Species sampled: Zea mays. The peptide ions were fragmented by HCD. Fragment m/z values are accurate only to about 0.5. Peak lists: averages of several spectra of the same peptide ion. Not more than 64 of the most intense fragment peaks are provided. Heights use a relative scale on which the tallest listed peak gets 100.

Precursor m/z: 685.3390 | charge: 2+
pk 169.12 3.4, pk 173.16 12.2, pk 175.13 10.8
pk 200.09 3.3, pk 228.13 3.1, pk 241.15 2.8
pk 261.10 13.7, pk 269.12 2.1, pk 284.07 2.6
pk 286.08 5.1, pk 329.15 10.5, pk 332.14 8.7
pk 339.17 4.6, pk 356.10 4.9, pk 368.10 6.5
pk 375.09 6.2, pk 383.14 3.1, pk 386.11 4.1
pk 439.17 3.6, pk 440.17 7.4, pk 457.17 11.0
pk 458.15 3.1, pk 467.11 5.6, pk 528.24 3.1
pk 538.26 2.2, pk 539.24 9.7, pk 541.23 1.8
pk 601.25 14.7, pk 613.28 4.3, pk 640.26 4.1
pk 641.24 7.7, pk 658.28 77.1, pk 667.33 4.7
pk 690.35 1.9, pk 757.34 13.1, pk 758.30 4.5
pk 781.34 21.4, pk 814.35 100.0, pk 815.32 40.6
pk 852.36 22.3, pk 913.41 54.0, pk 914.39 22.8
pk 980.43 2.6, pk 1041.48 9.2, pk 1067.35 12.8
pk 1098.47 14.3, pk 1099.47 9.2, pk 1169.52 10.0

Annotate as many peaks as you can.
175.13 is y_1 +R, 375.09 is y_3 +EA, 601.25 is y_5 +PE, 658.28 is y_6 +G, 757.34 is y_7 +V, 814.35 is y_8 +G, 913.41 is y_9 +V, 1041.48 is y_10 +Q, 1098.47 is y_11 +G, 1169.52 is y_12 +A, 329.15 is b_4, 457.17 is b_5 +Q, 613.28 is b_7 +VG, 228.13 is y_2-H2O, 640.26 is y_6-H2O, 641.24 is y_6-NH3, 439.17 is b_5-H2O, 440.17 is b_5-NH3, 538.26 is b_6-H2O, 539.24 is b_6-NH3, 173.16 is a_2, 528.24 is a_6, 458.15 is b_5 M+1, 758.30 is y_7 M+1, 815.32 is y_8 M+1, 914.39 is y_9 M+1, 1099.47 is y_11 M+1

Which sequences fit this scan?
AEAGQVGVGPEEAR (almost certain)

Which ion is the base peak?
The peak at m/z 814.35 comes from y_8, that is, the last 8 residues (GVGPEEAR), charge 1+.

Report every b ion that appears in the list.
b4, b5 and b7.

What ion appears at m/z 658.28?
m/z 658.28, ion y_6, the last 6 residues (GPEEAR), charge 1+.

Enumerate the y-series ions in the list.
y1, y3, y5, y6, y7, y8, y9, y10, y11 and y12.